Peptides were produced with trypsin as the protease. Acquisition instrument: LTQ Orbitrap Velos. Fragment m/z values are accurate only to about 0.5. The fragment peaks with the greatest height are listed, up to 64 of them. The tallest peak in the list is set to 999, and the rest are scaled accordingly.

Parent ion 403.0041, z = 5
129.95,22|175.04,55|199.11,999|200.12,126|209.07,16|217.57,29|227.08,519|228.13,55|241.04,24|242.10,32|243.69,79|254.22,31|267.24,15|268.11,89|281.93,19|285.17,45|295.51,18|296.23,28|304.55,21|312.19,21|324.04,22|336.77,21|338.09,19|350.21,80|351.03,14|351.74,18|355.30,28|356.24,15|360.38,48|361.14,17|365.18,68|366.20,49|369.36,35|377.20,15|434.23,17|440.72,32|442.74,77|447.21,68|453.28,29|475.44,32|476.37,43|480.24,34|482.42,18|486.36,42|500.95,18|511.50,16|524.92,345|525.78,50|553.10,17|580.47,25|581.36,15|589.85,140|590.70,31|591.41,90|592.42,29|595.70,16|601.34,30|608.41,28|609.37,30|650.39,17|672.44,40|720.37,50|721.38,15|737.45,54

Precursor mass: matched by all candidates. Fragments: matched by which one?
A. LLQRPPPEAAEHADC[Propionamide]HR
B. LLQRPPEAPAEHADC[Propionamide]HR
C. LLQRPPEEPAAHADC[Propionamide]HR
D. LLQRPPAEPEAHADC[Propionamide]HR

Select C (LLQRPPEEPAAHADC[Propionamide]HR). b and y ions that find a matching peak: 17 for A, 18 for B, 21 for C and 19 for D.

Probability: 90%
Identified fragments: [(175.04, "y1"), (312.19, "y2"), (486.36, "y3"), (601.34, "y4"), (672.44, "y5"), (476.37, "y8^2"), (524.92, "y9^2"), (350.21, "y9^3"), (227.08, "b2"), (355.30, "b3"), (608.41, "b5"), (591.41, "b5-NH3"), (199.11, "a2"), (592.42, "b5-NH3 isotope")]